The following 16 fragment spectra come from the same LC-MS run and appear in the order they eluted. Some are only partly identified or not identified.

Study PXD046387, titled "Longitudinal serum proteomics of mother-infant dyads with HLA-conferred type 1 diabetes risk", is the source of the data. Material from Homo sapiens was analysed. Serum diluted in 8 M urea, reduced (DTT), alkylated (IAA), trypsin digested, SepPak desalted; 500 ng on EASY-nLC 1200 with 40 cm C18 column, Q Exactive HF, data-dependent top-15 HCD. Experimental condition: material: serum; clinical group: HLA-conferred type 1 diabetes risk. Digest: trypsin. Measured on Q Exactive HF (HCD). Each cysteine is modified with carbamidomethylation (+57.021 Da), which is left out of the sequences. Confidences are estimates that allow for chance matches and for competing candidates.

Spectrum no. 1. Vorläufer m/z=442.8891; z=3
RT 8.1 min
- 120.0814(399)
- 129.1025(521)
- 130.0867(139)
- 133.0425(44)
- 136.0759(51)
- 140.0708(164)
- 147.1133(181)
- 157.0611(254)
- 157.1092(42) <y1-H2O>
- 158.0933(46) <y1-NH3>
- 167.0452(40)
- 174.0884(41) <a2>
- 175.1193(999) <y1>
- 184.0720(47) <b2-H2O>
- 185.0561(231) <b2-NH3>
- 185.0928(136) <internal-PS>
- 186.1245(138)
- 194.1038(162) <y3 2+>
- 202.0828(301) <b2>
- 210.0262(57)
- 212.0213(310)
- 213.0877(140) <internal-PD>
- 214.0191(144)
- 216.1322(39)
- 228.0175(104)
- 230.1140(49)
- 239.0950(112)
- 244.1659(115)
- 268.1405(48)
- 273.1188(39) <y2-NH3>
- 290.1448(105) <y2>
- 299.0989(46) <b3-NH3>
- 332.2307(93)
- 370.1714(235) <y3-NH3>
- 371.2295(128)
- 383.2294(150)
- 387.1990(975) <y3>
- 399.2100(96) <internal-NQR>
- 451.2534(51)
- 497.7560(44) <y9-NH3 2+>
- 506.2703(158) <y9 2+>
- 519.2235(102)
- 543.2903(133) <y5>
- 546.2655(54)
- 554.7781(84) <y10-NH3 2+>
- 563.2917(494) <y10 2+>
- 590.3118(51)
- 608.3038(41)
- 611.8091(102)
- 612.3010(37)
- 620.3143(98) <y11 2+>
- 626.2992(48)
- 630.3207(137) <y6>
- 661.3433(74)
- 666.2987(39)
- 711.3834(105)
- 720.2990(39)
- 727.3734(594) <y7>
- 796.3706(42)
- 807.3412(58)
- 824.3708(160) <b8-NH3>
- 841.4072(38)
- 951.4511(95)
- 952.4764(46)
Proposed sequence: SNNQRPSGVPDR [99%]

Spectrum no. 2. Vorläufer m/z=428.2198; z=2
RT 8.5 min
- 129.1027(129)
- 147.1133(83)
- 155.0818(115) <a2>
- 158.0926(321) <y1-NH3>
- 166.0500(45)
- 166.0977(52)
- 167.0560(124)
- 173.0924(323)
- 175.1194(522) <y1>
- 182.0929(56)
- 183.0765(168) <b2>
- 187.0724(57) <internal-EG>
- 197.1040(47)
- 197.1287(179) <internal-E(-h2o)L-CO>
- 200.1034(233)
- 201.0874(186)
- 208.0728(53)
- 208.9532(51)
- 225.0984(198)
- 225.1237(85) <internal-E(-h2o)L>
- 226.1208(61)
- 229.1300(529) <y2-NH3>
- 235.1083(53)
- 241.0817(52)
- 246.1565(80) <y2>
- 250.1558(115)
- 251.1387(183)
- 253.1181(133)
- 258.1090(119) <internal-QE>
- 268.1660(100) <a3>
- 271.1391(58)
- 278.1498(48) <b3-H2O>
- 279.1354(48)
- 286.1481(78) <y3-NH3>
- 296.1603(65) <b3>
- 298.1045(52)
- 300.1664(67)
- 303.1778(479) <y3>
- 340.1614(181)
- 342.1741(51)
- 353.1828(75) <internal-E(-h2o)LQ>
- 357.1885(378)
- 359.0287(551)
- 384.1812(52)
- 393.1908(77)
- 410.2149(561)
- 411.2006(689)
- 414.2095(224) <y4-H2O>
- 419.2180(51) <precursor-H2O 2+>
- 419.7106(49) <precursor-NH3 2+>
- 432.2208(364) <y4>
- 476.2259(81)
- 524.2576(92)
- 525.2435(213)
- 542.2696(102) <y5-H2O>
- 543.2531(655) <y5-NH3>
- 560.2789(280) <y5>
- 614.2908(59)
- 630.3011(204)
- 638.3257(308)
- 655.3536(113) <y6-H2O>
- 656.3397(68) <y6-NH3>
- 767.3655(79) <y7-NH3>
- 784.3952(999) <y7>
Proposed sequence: AE(-h2o)LQEGAR [70%]

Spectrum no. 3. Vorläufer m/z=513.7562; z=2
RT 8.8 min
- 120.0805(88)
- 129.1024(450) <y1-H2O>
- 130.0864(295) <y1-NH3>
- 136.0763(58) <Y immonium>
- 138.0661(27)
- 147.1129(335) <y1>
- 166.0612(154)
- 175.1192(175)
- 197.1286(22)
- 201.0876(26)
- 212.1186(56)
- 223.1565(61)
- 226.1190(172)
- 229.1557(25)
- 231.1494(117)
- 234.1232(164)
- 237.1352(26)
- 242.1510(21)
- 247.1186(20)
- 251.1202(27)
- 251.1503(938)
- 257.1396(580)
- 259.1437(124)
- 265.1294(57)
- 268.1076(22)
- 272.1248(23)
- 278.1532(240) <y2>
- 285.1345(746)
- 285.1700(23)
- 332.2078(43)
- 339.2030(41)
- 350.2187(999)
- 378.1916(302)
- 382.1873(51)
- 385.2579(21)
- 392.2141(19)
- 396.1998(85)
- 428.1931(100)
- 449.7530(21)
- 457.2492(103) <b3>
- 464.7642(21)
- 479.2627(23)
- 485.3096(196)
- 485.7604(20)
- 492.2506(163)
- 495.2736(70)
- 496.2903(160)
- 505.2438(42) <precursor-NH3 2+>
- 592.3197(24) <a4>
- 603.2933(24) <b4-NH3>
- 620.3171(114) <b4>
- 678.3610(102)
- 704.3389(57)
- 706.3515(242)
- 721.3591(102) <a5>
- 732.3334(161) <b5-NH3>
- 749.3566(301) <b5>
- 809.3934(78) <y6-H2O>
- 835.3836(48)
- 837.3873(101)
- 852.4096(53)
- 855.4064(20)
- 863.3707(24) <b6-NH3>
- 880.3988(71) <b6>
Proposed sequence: (carb)-RKEYEMK [55%]; else RK(carb)EYEMK [25%]

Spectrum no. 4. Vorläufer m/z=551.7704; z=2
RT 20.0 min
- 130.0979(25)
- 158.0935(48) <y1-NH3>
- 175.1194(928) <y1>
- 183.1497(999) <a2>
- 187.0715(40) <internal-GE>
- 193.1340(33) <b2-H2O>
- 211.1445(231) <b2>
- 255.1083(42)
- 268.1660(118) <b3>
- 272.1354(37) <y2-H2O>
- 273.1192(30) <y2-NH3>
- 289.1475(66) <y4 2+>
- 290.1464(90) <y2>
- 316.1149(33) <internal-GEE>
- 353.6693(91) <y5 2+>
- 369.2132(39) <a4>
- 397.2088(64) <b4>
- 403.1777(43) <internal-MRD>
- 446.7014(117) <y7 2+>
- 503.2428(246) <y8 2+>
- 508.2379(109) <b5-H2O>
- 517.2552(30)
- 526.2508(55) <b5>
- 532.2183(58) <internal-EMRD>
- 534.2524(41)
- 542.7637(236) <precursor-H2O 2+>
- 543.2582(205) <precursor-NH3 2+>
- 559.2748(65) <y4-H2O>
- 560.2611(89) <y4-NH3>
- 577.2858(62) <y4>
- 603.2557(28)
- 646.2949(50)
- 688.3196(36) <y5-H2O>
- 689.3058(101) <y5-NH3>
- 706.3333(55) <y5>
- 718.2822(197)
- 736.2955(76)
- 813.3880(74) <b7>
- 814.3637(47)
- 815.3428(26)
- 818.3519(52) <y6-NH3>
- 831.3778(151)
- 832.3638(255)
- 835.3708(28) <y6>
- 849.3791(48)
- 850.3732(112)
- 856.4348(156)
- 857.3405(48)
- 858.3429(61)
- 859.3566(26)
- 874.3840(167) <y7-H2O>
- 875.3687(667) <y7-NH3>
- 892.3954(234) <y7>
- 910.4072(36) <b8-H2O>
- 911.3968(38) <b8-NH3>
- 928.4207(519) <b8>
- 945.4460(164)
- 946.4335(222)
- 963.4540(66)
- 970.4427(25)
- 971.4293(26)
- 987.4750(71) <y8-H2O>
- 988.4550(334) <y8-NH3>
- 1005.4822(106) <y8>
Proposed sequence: PLGEEMRDR [99%]

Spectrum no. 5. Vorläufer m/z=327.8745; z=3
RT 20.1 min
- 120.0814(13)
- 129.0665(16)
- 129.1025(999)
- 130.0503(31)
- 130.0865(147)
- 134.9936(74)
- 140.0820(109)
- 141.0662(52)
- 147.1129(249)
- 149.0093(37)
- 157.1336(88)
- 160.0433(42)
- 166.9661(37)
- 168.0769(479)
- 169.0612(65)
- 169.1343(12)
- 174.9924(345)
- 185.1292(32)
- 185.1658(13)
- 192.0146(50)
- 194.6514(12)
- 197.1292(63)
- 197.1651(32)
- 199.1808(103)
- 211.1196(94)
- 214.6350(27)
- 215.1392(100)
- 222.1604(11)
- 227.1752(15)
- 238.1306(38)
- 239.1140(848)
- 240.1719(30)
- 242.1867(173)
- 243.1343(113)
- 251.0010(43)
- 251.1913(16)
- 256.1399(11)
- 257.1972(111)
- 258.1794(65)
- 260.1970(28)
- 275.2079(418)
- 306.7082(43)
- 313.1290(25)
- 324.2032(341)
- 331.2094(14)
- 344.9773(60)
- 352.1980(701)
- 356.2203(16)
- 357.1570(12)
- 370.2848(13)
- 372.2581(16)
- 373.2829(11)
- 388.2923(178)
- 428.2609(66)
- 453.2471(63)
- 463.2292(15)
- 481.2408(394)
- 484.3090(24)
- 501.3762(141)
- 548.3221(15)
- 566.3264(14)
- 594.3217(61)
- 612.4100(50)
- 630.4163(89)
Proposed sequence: unknown

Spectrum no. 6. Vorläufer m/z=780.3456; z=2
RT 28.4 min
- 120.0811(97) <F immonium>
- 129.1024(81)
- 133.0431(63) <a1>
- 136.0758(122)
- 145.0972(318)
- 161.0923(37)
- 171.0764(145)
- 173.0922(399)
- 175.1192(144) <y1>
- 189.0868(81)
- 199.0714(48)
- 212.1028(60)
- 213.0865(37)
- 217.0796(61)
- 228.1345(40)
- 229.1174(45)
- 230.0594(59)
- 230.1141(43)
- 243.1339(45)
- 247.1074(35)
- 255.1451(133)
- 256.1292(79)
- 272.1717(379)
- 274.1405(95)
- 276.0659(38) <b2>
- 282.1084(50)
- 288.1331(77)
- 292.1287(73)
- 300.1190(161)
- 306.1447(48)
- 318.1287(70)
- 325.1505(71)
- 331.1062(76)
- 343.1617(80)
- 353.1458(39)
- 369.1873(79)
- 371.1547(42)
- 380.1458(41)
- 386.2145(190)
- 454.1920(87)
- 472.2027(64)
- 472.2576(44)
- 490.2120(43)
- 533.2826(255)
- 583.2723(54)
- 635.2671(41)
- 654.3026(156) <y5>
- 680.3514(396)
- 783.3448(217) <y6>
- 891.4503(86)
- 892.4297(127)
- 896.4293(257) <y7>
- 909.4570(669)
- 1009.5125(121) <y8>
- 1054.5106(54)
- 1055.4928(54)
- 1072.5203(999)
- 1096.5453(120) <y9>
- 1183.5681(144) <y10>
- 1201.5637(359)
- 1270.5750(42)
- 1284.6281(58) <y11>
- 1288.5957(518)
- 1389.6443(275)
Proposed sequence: CS(fo)TSSLLEACTFR [75%]; else (fo)-CSTSSLLEACTFR [10%]

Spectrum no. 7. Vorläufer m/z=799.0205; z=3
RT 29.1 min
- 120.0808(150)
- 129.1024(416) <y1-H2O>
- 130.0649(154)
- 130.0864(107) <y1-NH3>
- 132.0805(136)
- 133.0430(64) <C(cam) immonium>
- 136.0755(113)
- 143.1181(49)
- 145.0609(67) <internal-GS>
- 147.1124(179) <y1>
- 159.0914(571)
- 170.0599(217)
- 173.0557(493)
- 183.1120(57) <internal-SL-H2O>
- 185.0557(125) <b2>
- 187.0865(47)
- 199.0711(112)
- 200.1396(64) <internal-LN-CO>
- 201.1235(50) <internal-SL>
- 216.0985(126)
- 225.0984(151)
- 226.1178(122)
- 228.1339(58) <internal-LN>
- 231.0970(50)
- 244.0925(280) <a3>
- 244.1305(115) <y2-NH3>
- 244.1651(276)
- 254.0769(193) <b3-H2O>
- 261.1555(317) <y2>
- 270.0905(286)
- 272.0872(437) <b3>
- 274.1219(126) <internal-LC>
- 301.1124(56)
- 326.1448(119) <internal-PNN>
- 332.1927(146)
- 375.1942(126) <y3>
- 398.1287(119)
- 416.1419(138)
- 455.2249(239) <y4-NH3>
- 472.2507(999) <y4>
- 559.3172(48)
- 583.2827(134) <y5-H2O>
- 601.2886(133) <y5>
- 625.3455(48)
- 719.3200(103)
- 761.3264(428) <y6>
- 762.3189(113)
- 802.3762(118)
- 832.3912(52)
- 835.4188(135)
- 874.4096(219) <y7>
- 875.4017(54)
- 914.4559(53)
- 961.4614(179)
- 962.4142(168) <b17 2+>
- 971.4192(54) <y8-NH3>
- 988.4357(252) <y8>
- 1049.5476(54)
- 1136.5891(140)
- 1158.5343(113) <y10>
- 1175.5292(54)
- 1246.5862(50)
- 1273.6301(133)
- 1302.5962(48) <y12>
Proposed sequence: D(-h2o)SSLCKLCM(ox)GSGLNLCEPNNK [60%]; else DS(-h2o)SLCKLCM(ox)GSGLNLCEPNNK [20%]; else DSS(-h2o)LCKLCM(ox)GSGLNLCEPNNK [10%]

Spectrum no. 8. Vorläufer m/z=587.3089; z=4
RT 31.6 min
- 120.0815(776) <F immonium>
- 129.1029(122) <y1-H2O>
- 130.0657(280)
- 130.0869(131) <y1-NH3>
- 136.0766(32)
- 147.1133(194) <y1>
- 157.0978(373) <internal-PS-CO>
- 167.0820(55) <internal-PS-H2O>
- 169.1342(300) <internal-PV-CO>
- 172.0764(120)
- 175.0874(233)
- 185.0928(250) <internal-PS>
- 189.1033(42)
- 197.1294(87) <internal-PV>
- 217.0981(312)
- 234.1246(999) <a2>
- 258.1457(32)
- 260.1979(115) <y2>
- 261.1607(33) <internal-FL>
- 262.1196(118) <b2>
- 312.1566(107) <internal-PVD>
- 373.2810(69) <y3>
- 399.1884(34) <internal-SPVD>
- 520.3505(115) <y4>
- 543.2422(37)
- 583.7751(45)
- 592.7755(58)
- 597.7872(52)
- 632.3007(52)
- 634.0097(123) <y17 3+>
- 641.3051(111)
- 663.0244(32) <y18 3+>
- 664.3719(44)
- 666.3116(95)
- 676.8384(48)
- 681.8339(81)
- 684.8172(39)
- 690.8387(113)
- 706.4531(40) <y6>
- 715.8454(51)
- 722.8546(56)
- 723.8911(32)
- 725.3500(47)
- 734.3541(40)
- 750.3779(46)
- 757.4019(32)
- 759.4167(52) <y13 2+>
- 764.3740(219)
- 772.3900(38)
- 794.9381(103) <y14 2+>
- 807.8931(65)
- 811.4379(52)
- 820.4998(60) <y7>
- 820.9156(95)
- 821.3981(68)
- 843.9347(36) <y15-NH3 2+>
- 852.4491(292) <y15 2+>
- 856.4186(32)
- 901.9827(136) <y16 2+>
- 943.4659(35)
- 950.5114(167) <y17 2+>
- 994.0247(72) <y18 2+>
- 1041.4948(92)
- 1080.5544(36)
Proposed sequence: NFPSPVDAAFRQ(deam)GHNSVFLIK picked at isotope +1 [70%]; else NFPSPVDAAFRQGHN(deam)SVFLIK picked at isotope +1 [20%]

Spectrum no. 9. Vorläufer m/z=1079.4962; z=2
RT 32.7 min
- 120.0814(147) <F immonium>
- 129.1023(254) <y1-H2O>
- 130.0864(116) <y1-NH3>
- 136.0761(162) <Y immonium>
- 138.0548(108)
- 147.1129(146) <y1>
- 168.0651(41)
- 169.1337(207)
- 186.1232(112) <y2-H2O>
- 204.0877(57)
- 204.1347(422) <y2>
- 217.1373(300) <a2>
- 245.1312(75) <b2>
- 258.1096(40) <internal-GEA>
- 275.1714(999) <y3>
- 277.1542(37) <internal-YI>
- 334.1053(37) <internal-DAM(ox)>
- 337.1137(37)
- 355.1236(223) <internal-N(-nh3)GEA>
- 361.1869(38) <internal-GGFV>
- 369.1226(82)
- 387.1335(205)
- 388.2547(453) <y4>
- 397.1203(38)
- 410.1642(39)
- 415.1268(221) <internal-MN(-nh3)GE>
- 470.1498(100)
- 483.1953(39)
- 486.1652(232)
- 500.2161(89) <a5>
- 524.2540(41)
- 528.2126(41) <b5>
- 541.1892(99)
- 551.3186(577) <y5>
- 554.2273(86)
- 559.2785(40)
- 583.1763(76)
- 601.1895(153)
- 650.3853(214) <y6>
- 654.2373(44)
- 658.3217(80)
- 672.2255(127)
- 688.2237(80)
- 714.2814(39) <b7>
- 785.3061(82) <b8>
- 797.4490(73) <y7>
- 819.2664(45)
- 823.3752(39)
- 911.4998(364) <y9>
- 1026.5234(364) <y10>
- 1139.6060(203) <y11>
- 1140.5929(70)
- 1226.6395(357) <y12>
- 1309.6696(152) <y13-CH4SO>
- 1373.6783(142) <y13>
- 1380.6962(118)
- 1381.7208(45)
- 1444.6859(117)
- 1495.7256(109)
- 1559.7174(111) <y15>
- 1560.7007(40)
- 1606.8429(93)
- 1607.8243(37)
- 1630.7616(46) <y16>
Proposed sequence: IMN(-nh3)GEADAM(ox)SLDGGFVYIAGK [70%]

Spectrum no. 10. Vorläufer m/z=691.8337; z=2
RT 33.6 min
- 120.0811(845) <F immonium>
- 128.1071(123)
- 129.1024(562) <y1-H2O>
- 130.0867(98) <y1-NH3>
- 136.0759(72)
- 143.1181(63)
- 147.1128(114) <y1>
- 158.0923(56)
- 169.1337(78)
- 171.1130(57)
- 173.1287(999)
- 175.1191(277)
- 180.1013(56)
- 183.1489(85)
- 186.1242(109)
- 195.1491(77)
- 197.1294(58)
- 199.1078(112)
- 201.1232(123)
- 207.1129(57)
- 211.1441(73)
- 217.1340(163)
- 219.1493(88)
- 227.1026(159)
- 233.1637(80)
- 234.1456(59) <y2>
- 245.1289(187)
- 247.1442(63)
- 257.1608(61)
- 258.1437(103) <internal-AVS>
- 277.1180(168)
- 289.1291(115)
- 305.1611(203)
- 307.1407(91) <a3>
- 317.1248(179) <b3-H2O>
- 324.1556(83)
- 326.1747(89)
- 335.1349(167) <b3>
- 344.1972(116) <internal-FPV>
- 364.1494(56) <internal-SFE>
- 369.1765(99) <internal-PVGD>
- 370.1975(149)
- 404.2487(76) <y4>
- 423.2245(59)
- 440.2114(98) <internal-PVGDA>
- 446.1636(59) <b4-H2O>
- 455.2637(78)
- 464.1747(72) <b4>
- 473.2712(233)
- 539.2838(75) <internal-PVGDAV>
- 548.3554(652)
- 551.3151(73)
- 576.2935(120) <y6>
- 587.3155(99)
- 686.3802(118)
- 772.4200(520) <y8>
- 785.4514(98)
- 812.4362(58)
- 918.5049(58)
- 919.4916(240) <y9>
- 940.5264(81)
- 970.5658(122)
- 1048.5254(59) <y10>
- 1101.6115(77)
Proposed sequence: (carb)-GSFEFPVGDAVSK [65%]

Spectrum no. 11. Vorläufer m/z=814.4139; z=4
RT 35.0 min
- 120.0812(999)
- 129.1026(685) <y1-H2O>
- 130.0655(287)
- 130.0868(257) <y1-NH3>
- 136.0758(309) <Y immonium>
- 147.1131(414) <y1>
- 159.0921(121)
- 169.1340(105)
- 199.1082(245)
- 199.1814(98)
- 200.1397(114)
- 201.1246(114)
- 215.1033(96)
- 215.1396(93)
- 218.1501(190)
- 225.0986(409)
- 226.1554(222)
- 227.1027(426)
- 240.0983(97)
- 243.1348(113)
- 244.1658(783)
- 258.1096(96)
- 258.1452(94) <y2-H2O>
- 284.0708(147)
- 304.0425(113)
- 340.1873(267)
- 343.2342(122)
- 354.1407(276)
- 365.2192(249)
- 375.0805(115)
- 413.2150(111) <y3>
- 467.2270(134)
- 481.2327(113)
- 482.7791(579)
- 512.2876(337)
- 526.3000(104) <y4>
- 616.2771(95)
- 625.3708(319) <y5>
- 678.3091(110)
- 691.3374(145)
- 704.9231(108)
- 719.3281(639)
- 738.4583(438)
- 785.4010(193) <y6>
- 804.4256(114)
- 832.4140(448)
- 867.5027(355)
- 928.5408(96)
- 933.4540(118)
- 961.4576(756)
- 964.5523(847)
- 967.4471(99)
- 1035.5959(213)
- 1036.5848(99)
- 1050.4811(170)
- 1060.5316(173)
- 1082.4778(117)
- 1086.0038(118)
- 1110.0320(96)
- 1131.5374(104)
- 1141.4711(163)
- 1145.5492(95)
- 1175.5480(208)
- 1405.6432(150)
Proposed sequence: HPEAKRM(ox)PCAEDYLSVVLNQLCVLHEK picked at isotope +2 [45%]

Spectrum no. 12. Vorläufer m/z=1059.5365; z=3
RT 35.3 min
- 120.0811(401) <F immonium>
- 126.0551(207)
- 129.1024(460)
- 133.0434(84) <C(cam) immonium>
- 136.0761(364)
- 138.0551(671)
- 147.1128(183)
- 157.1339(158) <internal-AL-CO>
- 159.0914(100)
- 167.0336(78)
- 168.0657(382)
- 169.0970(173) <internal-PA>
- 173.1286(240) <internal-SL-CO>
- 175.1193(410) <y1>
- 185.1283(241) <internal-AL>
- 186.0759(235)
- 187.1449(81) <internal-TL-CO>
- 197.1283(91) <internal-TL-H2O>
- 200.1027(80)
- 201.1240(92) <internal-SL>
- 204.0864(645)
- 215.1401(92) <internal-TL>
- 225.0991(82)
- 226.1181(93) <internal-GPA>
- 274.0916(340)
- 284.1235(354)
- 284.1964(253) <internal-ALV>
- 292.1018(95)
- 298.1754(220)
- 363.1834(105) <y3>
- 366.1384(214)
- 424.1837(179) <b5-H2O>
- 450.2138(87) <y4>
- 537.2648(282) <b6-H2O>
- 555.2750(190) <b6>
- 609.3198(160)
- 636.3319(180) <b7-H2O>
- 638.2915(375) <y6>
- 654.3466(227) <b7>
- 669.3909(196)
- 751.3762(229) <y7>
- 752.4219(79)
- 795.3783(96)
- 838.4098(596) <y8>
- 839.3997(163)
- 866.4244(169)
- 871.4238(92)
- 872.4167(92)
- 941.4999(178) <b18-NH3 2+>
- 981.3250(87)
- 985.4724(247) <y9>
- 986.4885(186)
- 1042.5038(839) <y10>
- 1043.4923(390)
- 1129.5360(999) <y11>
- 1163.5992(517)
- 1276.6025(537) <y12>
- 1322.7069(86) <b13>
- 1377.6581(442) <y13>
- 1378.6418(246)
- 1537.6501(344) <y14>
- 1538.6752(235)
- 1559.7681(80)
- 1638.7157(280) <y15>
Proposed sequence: ESGPALVKPTQTLTLTCTFSGFSLSTSGMR picked at isotope +2 [99%]

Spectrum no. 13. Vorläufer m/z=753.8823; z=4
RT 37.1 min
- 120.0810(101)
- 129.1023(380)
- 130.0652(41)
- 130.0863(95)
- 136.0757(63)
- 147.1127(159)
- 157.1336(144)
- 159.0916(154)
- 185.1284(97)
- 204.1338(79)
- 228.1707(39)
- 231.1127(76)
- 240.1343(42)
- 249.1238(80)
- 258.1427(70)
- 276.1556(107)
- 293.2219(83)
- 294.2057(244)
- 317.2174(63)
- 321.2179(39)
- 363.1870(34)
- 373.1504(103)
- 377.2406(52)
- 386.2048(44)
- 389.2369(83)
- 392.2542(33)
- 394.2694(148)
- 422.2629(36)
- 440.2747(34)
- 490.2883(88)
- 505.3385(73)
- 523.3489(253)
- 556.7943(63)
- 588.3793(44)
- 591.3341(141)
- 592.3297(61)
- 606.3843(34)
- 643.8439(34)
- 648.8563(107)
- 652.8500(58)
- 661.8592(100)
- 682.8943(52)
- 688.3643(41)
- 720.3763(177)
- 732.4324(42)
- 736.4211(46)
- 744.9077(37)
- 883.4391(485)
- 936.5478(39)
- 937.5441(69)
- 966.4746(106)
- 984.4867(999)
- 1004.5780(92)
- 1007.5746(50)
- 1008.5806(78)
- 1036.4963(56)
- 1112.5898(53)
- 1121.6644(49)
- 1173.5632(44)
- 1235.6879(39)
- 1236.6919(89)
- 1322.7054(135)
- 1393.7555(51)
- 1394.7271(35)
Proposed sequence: unknown

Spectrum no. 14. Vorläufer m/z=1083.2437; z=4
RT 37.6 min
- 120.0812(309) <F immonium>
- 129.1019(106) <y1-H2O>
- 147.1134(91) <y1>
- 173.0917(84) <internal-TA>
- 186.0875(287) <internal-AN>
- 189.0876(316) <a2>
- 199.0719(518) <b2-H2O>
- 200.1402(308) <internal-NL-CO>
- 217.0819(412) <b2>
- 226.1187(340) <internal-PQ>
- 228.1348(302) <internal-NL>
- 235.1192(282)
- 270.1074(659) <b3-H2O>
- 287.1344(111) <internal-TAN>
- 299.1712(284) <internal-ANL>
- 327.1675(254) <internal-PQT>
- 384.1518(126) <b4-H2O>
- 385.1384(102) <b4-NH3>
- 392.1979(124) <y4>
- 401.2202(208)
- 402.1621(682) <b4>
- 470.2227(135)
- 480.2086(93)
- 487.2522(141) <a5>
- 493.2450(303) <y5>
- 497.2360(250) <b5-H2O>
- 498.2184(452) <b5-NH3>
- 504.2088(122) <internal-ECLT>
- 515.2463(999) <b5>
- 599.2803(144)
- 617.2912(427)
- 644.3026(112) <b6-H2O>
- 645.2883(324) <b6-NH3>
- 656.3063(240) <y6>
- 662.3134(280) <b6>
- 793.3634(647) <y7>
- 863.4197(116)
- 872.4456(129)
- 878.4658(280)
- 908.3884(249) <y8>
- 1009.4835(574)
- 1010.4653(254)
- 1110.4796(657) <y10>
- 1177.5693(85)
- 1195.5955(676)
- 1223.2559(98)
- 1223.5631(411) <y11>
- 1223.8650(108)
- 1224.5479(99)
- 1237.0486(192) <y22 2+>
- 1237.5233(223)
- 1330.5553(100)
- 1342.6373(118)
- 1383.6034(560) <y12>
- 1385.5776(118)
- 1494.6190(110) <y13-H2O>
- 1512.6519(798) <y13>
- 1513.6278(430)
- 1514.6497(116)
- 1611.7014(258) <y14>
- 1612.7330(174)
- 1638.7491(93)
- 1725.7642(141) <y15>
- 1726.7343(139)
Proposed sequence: DTANLFPQTSLTLHMWPDTEGTFNVECLTTDHYTGGMK picked at isotope +1 [45%]; else DTANLFPQTSLTLHMWPDTEGTFN(deam)VECLTTDHYTGGMK [35%]

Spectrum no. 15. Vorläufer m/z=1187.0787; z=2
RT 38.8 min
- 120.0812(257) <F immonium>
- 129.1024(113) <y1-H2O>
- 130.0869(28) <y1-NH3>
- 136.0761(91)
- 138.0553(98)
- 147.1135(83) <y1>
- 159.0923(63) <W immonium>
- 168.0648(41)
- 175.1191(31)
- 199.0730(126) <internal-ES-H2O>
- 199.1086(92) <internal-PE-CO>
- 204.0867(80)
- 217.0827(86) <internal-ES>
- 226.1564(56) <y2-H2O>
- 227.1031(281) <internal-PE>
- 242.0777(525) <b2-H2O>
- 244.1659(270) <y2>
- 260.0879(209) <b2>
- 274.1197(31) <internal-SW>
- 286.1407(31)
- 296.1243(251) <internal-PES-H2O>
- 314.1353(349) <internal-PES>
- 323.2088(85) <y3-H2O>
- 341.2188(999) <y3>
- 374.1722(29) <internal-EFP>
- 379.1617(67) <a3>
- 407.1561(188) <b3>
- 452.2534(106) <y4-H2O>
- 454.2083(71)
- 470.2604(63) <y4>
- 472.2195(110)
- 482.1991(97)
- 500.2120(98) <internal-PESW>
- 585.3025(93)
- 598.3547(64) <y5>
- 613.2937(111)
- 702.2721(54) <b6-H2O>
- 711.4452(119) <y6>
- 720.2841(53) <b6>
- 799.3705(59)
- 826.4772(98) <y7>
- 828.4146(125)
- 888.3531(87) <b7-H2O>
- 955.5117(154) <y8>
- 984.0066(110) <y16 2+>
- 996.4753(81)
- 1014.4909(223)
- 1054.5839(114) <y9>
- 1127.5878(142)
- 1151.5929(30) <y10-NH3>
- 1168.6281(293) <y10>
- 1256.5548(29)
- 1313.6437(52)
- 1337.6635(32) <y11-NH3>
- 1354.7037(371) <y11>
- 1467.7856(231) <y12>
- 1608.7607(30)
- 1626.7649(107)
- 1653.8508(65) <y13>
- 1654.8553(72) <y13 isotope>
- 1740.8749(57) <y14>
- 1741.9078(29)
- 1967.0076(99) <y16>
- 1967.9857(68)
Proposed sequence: (carb)-SEFPESWLWNVEDLKEPPK [90%]

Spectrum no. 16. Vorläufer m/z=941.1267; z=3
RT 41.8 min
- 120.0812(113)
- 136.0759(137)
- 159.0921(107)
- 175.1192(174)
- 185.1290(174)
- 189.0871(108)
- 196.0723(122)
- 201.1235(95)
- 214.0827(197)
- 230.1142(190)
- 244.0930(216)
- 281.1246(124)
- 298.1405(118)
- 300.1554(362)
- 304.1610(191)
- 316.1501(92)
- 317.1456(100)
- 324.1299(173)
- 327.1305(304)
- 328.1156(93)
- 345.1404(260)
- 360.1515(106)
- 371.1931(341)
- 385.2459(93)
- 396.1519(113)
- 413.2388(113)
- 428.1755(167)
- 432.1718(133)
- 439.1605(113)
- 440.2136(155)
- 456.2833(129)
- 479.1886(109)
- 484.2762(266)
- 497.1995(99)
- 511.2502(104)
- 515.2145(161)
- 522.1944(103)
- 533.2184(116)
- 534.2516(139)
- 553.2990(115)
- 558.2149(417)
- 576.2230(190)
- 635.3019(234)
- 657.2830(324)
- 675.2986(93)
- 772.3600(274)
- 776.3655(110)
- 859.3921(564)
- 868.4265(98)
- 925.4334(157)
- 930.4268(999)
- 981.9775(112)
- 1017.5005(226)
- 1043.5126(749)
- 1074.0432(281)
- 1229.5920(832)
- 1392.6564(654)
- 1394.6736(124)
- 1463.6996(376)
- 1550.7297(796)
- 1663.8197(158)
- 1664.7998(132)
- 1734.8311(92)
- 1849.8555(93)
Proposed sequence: unassigned